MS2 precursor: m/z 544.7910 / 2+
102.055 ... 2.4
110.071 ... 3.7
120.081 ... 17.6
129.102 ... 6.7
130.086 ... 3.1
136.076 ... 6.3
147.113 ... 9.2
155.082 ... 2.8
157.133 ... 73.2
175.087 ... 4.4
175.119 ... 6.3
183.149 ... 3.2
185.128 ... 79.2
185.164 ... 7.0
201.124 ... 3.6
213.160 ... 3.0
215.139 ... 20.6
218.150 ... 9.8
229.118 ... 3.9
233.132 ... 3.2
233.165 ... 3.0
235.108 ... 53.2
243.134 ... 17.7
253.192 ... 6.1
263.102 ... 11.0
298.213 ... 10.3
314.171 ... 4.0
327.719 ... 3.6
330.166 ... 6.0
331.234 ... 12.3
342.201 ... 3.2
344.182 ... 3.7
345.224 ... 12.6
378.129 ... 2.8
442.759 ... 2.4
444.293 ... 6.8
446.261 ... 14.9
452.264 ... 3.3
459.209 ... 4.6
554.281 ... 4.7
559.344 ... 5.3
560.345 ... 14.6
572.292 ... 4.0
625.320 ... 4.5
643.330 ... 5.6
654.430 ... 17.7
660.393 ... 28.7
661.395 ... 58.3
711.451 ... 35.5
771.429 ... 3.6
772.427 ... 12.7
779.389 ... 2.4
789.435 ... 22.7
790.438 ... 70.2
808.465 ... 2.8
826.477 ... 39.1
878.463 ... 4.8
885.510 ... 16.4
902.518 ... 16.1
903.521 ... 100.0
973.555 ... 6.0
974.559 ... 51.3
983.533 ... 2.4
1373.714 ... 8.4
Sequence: DFDGPIVGLR, probability 0.99
Elemental formula: C49H77N13O15 | Theoretical neutral mass: 1087.5662 Da | Mass error: +1.1 ppm | Share of listed intensity explained: 22% | Bond coverage: 7 of 9 | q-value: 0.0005
Ions assigned:
102.055 ... 2.4 = unknown
110.071 ... 3.7 = unknown
120.081 ... 17.6 = immonium F
129.102 ... 6.7 = unknown
130.086 ... 3.1 = unknown
136.076 ... 6.3 = unknown
147.113 ... 9.2 = unknown
155.082 ... 2.8 = unknown
157.133 ... 73.2 = unknown
175.087 ... 4.4 = unknown
175.119 ... 6.3 = y1
183.149 ... 3.2 = unknown
185.128 ... 79.2 = unknown
185.164 ... 7.0 = unknown
201.124 ... 3.6 = unknown
213.160 ... 3.0 = unknown
215.139 ... 20.6 = unknown
218.150 ... 9.8 = unknown
229.118 ... 3.9 = unknown
233.132 ... 3.2 = unknown
233.165 ... 3.0 = unknown
235.108 ... 53.2 = a2
243.134 ... 17.7 = unknown
253.192 ... 6.1 = unknown
263.102 ... 11.0 = b2
298.213 ... 10.3 = unknown
314.171 ... 4.0 = unknown
327.719 ... 3.6 = y6^2
330.166 ... 6.0 = unknown
331.234 ... 12.3 = unknown
342.201 ... 3.2 = unknown
344.182 ... 3.7 = unknown
345.224 ... 12.6 = y3
378.129 ... 2.8 = b3
442.759 ... 2.4 = unknown
444.293 ... 6.8 = y4
446.261 ... 14.9 = unknown
452.264 ... 3.3 = unknown
459.209 ... 4.6 = unknown
554.281 ... 4.7 = unknown
559.344 ... 5.3 = unknown
560.345 ... 14.6 = unknown
572.292 ... 4.0 = unknown
625.320 ... 4.5 = unknown
643.330 ... 5.6 = unknown
654.430 ... 17.7 = y6
660.393 ... 28.7 = unknown
661.395 ... 58.3 = unknown
711.451 ... 35.5 = y7
771.429 ... 3.6 = unknown
772.427 ... 12.7 = unknown
779.389 ... 2.4 = unknown
789.435 ... 22.7 = unknown
790.438 ... 70.2 = unknown
808.465 ... 2.8 = y8-H2O
826.477 ... 39.1 = y8
878.463 ... 4.8 = unknown
885.510 ... 16.4 = unknown
902.518 ... 16.1 = unknown
903.521 ... 100.0 = unknown
973.555 ... 6.0 = y9
974.559 ... 51.3 = unknown
983.533 ... 2.4 = unknown
1373.714 ... 8.4 = unknown

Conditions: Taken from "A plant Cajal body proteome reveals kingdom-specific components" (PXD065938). Source organism: Nicotiana benthamiana. Sample details: material: leaf nuclear fractions and isolated Cajal bodies; extract: fluorescence-activated sorted nuclei and particles, crosslink reversed; method: label-free, Orbitrap Exploris 480, top20 HCD; pooled peak list. The peptides come from proteins digested with trypsin. Processing: isotope clusters collapsed and converted to charge 1; other peaks left as measured.